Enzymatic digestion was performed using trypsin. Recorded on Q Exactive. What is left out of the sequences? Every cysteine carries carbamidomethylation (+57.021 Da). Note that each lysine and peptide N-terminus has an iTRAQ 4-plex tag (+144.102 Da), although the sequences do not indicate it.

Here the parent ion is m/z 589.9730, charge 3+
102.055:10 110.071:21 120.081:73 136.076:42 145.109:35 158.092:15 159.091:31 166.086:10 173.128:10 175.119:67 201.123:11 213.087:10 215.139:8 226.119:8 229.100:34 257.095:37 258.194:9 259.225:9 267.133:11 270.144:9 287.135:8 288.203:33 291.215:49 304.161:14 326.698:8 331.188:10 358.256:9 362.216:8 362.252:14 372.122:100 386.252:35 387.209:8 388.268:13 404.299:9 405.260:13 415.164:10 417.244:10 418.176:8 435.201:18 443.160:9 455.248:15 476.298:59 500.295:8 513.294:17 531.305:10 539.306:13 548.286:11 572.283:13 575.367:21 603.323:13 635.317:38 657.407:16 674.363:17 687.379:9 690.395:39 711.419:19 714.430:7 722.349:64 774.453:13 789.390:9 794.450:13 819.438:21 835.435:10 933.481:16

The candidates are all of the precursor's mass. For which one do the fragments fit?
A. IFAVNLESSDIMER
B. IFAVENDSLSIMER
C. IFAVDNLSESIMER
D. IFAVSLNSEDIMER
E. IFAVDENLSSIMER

E fits best.

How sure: high, 99%
Ion assignments: y1+ +R 175.119 | y2+ +E 304.161 | y3+ +M 435.201 | y4+ +I 548.286 | y5+ +S 635.317 | y6+ +S 722.349 | y7+ +L 835.435 | b1+ +I 258.194 | b2+ +F 405.260 | b3+ +A 476.298 | b4+ +V 575.367 | b5+ +D 690.395 | b6+ +E 819.438 | b7+ +N 933.481 | y1-NH3+ 158.092 | y2-NH3+ 287.135 | y3-NH3+ 418.176 | E immonium 102.055 | F immonium 120.081 | whole tag 145.109